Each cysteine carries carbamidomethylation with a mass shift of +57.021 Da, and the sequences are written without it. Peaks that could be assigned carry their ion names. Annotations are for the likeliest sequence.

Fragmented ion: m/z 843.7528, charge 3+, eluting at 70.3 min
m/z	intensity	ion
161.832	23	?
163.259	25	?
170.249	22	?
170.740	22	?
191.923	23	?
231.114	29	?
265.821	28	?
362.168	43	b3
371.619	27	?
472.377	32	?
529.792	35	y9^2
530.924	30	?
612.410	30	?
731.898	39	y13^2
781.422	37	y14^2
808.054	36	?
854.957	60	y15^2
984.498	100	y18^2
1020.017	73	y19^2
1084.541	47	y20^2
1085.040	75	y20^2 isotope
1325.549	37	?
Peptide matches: {"FDVEAGSDFVSFAVPTIMGEVRR": "90%"}
Mods: none
Formula: C113H173N29O35S
Precursor error: -0.2 ppm
Explained intensity: 58%
Bonds covered: 7 of 22
Source protein: RNA polymerase sigma-F factor (MSMEG_1804, A0QTD8)
Position in protein: 72-94
Precursor neutral mass: 2528.237 Da
Residues the ladder does not order: F1-V3, G6-D8, S11-V14, P15-R23

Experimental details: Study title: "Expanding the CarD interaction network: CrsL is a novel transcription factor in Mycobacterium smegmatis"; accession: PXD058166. Organism of origin: Mycolicibacterium smegmatis. Experimental condition: material: cells; genotype: CarD-FLAG; treatment: anhydrotetracycline induction; dose: 1 ng/mL anhydrotetracycline; time: stationary phase (24 h); medium: Middlebrook 7H9 with 0.2% glycerol and 0.05% Tween 80; extract: anti-FLAG immunoprecipitation eluate. The sample was digested using trypsin. Measured on Orbitrap Fusion Lumos (HCD).